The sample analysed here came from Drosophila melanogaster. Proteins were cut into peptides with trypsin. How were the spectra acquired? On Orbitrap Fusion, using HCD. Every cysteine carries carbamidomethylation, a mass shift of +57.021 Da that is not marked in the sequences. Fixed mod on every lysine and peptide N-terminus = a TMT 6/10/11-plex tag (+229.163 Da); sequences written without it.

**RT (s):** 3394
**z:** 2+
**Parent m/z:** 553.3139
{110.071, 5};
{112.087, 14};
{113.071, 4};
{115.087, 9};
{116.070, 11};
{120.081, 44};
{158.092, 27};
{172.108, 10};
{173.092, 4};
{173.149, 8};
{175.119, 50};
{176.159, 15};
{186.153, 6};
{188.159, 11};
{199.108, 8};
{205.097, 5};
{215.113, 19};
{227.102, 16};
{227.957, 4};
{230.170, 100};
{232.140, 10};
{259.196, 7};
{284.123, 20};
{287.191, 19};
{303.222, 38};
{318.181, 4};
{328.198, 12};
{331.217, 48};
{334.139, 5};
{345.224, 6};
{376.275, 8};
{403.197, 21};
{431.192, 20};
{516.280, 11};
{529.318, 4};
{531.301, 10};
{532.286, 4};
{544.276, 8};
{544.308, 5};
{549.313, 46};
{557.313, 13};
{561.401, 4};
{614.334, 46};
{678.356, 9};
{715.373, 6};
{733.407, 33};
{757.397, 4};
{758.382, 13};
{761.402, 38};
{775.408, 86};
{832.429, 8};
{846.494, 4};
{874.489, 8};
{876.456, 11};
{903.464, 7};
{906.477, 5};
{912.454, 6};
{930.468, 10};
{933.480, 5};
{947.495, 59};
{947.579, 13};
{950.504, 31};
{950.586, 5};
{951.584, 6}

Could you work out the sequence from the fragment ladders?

A precursor at m/z 553.3139 with charge 2+ means a neutral mass of 1104.613 Da.

Take water plus a proton (19.018) as the start and read the y series from the C-terminus:
y1 175.119: +156.101 = R
y2 232.140: +57.021 = G
y3 345.224: +113.084 = L/I
y5 549.313: +204.089 = maybe F + G; order not shown
y6 678.356: +129.043 = E
y7 775.408: +97.052 = P
The whole peptide (MH+) lies 330.21 above the last y ion, matching T with the terminal +229.16

Take a proton (1.007) as the start and read the b series from the N-terminus:
b1 331.217: +330.210 = T with the terminal +229.16
b3 557.313: +226.096 = maybe E + P; order not shown
b4 614.334: +57.021 = G
b5 761.402: +147.068 = F
b6 874.489: +113.087 = L/I
What remains between the final b ion and the whole peptide (MH+, less water)? 213.12 = maybe G + R, or N + V; order not shown

With a calculated mass of 1104.613 Da, TPEGFLGR is the matched peptide. The ladders do not distinguish L from I.

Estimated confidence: 99%
Ions assigned:
imm. R-17	112.09
imm. F	120.08
y1-17	158.09
y1	175.12
internal PE-28	199.11
internal GF	205.10
y2-17	215.11
internal PE	227.10
tag ion	230.17
y2	232.14
internal PEG	284.12
a1	303.22
internal GFL	318.18
y3-17	328.20
b1	331.22
internal EGF	334.14
y3	345.22
internal PEGF	431.19
a3	529.32
y5-17	532.29
internal PEGFL	544.28
precursor-18^2+	544.31
y5	549.31
b3	557.31
b4	614.33
y6	678.36
a5	733.41
y7-18	757.40
y7-17	758.38
b5	761.40
y7	775.41
a6	846.49
b6	874.49